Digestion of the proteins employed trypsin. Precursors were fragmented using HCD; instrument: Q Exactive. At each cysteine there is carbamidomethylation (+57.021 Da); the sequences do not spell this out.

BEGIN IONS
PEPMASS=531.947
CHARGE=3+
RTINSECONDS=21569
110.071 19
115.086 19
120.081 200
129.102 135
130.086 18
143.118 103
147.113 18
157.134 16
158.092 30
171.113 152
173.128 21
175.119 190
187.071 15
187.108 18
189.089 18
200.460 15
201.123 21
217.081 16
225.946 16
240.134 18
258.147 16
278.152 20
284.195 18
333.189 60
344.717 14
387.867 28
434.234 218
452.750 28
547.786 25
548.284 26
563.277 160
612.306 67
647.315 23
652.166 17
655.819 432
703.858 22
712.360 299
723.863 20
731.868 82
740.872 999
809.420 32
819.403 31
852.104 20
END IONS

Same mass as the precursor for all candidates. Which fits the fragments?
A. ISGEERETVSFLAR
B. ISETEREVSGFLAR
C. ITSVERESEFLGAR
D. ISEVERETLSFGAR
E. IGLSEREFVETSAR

E
Per candidate, the matched b and y ions number 4 for A, 3 for B, 2 for C, 3 for D and 12 for E.

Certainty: almost certain
Ion assignments: y13++ at 740.872 | y11++ at 655.819 | y12++ at 712.360 | y4 at 434.234 | immonium F at 120.081 | y1 at 175.119 | y5 at 563.277 | b2 at 171.113 | a2 at 143.118 | y13-H2O++ at 731.868 | y10++ at 612.306 | y3 at 333.189 | y7 at 809.420 | y1-NH3 at 158.092 | y9++ isotope at 548.284 | y9++ at 547.786 | y11-NH3++ at 647.315 | y12-NH3++ at 703.858 | internal LS-CO at 173.128 | internal LS at 201.123 | b3 at 284.195 | internal SE at 217.081